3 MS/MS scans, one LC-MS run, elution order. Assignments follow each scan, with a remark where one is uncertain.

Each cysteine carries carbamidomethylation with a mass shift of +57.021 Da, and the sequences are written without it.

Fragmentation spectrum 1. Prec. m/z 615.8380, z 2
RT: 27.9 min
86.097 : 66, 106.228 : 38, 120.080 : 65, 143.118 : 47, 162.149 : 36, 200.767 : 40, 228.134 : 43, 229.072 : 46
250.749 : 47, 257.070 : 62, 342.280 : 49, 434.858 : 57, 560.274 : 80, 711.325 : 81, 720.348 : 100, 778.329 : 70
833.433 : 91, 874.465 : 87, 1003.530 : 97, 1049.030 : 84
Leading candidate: QVAVLGAETQSK, likely
Ions assigned: 86.10 L/I immonium; 228.13 b2; 720.35 y7; 833.43 y8; 1003.53 y10

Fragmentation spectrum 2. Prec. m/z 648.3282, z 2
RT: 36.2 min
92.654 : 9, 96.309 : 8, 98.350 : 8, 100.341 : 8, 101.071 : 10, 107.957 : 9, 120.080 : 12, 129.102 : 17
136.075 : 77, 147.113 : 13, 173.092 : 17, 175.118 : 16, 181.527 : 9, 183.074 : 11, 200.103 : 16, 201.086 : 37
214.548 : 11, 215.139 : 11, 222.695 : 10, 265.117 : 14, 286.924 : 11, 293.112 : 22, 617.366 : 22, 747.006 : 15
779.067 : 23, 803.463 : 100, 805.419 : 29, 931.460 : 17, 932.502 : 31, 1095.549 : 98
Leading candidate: AEYESVLQQTK, probable
PTMs: none
Chemical formula: C56H90N14O21
Monoisotopic mass: 1294.6405 Da
Intensity explained: 68%
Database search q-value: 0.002
Ions assigned: 101.07 Q immonium; 129.10 y1-H2O; 136.08 Y immonium; 147.11 y1; 173.09 a2; 183.07 b2-H2O; 201.09 b2; 265.12 int EY-CO; 293.11 int EY; 617.37 y5; 803.46 y7; 932.50 y8; 1095.55 y9

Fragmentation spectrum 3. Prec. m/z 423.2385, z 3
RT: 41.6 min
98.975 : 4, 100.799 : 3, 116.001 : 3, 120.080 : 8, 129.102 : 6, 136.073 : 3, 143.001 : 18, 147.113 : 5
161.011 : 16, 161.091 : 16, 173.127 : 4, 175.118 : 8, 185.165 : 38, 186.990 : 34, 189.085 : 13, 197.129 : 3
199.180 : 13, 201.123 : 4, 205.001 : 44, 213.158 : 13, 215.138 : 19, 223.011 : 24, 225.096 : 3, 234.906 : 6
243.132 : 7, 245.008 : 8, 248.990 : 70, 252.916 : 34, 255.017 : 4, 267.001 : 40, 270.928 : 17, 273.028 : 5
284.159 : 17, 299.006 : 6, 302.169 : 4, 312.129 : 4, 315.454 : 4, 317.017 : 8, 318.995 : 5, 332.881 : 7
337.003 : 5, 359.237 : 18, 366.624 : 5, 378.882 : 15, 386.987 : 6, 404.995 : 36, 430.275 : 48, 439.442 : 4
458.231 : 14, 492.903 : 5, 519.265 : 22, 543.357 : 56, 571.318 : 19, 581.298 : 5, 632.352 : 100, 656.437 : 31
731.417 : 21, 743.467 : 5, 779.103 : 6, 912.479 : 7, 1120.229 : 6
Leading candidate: unidentified

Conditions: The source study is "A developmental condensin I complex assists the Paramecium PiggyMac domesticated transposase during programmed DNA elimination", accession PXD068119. Source species: Paramecium tetraurelia. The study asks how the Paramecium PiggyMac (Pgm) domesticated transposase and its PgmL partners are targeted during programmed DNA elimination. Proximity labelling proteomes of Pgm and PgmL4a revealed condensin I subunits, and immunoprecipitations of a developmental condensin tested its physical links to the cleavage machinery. Proteins were proteolysed with trypsin. Instrument: timsTOF Pro 2.